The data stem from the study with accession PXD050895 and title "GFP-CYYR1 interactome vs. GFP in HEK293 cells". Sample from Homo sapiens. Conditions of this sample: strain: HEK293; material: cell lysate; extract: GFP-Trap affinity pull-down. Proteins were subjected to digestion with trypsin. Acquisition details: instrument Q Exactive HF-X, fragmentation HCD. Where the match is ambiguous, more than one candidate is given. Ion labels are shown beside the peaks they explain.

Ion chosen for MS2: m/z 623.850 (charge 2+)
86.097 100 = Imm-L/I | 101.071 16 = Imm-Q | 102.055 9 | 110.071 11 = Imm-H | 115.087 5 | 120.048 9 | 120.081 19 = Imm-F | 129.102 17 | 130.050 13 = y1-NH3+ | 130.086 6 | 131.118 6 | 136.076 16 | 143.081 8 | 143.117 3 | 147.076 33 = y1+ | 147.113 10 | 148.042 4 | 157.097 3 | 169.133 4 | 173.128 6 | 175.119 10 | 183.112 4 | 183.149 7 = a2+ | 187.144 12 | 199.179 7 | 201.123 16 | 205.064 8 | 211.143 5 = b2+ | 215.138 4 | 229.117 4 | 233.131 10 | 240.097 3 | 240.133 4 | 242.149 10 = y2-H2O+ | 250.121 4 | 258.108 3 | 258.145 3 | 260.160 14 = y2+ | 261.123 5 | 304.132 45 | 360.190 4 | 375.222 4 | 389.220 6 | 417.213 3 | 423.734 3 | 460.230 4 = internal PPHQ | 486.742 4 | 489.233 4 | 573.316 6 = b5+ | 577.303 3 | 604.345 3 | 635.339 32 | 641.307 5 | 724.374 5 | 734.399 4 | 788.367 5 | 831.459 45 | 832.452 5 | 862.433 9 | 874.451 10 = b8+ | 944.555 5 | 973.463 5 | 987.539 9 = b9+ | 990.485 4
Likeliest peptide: LPPHQPGFILQ - 98%
Modified residues: none | Elemental formula: C60H91N15O14 | Explained intensity: 39% | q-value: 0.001 | Protein's organism: Homo sapiens | Neutral mass: 1245.685 Da